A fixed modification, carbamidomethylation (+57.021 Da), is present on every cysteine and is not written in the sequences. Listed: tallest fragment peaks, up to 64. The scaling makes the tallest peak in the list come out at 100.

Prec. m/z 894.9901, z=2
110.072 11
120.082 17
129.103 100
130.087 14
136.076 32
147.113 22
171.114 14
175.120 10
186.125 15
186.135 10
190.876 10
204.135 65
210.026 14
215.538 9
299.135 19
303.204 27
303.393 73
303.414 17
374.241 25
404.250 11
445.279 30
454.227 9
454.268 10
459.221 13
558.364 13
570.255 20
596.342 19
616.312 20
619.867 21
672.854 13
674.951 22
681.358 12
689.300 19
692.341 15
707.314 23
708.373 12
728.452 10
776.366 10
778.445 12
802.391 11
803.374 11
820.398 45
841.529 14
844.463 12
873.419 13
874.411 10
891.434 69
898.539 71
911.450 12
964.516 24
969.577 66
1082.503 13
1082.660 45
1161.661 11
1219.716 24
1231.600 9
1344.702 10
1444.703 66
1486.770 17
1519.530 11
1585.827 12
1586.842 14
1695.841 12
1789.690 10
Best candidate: TPENQHLAPGSVIAAVGK
Assignment confidence: confident
PTMs: none; Calculated mass: 1787.9530 Da; Error: +7.1 ppm; Matched intensity: 62%; Bond coverage: 11 of 17; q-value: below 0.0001; Protein: asparagine--tRNA ligase (AsnRS-m, Q7JZR5); Taxon: Drosophila melanogaster; Neutral mass: 1787.966 Da
Labelled peaks:
H immonium: 110.072
y1-18: 129.103
y1-17: 130.087
y1: 147.113
a2: 171.114
y2-18: 186.125
y2: 204.135
y3: 303.204
y4: 374.241
y5: 445.279
int(PGSVI): 454.268
y6: 558.364
b5: 570.255
b12^2: 616.312
b13^2: 672.854
b6-18: 689.300
b6: 707.314
b14^2: 708.373
b7-18: 802.391
b7-17: 803.374
b7: 820.398
y17^2: 844.463
b8-18: 873.419
b8-17: 874.411
b8: 891.434
y10: 898.539
y11: 969.577
y12: 1082.660
y13: 1219.716
b13: 1344.702
b15: 1486.770
b16: 1585.827
b16 M+1: 1586.842

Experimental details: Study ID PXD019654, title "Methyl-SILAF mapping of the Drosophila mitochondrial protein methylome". The sample derives from Drosophila melanogaster. For digestion, trypsin was used. Fragmentation = HCD.